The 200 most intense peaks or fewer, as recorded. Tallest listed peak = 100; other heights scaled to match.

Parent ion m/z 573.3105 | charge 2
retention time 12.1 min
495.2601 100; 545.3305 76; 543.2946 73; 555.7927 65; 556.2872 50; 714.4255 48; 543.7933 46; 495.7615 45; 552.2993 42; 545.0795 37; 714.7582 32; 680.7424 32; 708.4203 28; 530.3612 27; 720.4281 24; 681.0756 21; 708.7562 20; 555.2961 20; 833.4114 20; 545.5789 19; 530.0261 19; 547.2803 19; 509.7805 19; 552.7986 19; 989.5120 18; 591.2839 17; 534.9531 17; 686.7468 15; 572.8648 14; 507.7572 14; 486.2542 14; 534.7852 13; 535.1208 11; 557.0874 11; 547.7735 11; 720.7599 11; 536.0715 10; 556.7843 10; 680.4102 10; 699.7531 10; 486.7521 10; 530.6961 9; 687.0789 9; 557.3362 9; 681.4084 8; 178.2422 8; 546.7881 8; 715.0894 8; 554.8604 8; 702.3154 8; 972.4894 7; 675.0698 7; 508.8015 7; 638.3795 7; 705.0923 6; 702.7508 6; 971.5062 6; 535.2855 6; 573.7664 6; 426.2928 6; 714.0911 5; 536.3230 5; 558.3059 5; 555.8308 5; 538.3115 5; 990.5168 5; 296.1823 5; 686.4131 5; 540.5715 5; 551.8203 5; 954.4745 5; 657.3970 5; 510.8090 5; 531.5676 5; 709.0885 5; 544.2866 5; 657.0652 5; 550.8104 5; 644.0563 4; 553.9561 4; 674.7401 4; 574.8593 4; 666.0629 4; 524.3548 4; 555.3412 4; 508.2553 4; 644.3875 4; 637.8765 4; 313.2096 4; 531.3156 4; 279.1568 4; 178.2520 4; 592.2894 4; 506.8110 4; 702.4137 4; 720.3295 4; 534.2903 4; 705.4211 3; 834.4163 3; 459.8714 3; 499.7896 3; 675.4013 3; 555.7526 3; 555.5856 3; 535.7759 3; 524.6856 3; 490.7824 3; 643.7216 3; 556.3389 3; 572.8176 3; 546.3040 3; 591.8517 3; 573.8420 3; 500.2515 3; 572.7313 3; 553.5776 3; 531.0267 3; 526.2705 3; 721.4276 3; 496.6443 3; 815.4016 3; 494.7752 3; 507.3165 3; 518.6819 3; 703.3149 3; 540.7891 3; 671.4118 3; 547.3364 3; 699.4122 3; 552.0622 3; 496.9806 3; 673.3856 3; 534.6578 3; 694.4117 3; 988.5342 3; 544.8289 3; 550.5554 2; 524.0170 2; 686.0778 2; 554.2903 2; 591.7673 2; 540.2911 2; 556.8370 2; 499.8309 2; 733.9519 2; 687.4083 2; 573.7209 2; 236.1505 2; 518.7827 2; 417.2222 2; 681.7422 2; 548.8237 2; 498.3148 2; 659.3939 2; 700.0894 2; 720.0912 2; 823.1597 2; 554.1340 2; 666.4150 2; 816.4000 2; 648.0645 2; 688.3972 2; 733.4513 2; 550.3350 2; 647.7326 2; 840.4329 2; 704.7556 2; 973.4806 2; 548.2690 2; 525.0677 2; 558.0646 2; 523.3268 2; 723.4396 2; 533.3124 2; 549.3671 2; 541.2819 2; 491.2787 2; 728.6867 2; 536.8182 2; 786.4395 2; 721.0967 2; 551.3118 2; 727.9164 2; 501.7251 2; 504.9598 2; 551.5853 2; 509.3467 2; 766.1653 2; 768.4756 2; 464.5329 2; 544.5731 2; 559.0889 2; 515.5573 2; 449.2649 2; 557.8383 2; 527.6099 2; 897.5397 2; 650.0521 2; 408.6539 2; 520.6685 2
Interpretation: RRLESSGAGGR
Confidence: 0.99
Other possibilities: nothing close
Modified residues: none; Monoisotopic mass: 1144.6061 Da; Mass error: +0.3 ppm; Intensity explained: 18%; Backbone bonds with an ion: 6 of 10; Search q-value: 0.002; Source protein: Myeloid leukemia factor 2 (MLF2, Q15773); Residues whose order the peaks leave open: G7-G10
Labelled peaks: 495.2601 y10(2+), 495.7615 y10(2+) isotope, 833.4114 y9, 989.5120 y10, 591.2839 y7, 486.2542 b10(2+), 486.7521 b10(2+) isotope, 702.3154 y8-H2O, 972.4894 y10-NH3, 971.5062 b10, 426.2928 b3, 538.3115 b4-NH3, 990.5168 y10 isotope, 296.1823 b2-NH3, 954.4745 b10-NH3, 555.3412 b4, 313.2096 b2, 592.2894 y7 isotope, 720.3295 y8, 834.4163 y9 isotope, 815.4016 y9-H2O, 703.3149 y8-H2O isotope, 417.2222 y5, 816.4000 y9-H2O isotope, 840.4329 b8-NH3

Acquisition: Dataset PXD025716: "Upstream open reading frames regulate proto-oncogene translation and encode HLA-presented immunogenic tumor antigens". The sample analysed here came from Homo sapiens. Sample details: material: CD34-enriched hematopoietic progenitor cells from mobilized blood; clinical group: benign (no hematological malignancy); extract: HLA class I peptides (W6/32 immunoaffinity); method: nano-LC-MS/MS, Orbitrap Fusion Lumos, CID, positive. Peptides analyzed as is, no protease digest. Fragmented by CID.